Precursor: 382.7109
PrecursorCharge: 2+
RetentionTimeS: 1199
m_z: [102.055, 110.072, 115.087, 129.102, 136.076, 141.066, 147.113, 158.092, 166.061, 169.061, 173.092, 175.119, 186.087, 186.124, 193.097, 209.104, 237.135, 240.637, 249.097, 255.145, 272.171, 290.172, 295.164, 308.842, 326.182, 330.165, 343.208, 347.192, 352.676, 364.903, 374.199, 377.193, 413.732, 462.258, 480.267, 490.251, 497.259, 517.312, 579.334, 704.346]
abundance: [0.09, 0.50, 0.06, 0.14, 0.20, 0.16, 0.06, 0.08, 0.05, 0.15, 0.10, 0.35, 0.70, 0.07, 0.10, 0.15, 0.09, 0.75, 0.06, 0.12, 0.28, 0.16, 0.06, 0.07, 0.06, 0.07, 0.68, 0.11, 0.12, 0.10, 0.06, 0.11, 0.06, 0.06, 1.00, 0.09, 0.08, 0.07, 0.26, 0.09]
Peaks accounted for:
ion	m/z
y1+ +R	175.119
y2+ +P	272.171
y3+ +A	343.208
y4+ +H	480.267
y4++	240.637
y5+ +V	579.334
y5++	290.172
y6++ +N	347.192
b2+ +AN	186.087
y2-NH3+	255.145
y3-NH3+	326.182
y4-H2O+	462.258
b2-NH3+	169.061
a2+	158.092
precursor-NH3++	374.199
int. HA	209.104
int. VH	237.135
H immonium	110.072
Rank 1: ANVHAPR (prob. 99%)
Modified residues: none
Chemical formula: C32H53N13O9
Monoisotopic mass: 763.4089 Da
Precursor mass error: -2.2 ppm
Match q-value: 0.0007
Cleavage: one end was not made by the enzyme

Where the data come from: The proteins had been digested by trypsin.